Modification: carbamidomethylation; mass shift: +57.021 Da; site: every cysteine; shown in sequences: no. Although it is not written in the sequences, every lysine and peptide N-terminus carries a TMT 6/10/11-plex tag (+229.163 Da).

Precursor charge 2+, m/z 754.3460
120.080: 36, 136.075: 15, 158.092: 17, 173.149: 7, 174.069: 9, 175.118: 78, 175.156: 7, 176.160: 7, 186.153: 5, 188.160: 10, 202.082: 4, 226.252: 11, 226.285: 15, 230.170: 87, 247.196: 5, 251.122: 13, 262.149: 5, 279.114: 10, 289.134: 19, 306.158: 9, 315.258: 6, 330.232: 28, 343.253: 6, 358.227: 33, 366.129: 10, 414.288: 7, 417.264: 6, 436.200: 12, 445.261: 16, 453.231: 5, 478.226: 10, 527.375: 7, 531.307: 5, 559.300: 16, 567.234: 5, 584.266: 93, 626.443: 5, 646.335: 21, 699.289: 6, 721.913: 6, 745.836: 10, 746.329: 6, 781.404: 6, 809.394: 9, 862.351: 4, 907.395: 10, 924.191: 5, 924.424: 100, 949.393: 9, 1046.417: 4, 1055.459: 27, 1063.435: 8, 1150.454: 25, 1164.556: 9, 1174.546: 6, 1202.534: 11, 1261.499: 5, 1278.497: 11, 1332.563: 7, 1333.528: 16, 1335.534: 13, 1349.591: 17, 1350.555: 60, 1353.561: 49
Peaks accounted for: y1 at 175.118, y2 at 306.158, y3 at 453.231, y4 at 584.266, y5 at 699.289, y6 at 862.351, y7 at 949.393, y8 at 1063.435, y9 at 1150.454, b1 at 358.227, b2 at 445.261, b3 at 559.300, b4 at 646.335, b5 at 809.394, b6 at 924.424, b7 at 1055.459, b8 at 1202.534, y1-NH3 at 158.092, y2-NH3 at 289.134, y3-NH3 at 436.200, y4-NH3 at 567.234, y8-NH3 at 1046.417, b6-NH3 at 907.395, a1 at 330.232, a2 at 417.264, a3 at 531.307, a5 at 781.404, parent-NH3 2+ at 745.836, int. SN at 202.082, int. MF-CO at 251.122, int. MF at 279.114, int. SYD at 366.129, imm(F) at 120.080, imm(Y) at 136.075, whole tag at 230.170
Best candidate: QSNSYDMFMR (99%)
Chemical formula: C61[13C]4H99N16[15N]O20S2 | Calculated mass: 1506.6798 Da | Mass error: -1.6 ppm | Backbone bonds with an ion: 9 of 9 | Protein match: Aspartate--tRNA ligase, cytoplasmic (DARS1, P14868) | Position in protein: 412-421 | Precursor neutral mass: 1506.677 Da | Order not fixed by the main ion series: none

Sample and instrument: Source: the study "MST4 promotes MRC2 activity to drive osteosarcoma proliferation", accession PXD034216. Derived from Homo sapiens. Recorded for this sample: strain: SaOS-2; material: osteosarcoma cells; tmt mix: MST4 overexpression and empty vector control, three replicates each. The protein sample was treated with trypsin for digestion. Note that the data were acquired on Orbitrap Fusion with HCD fragmentation.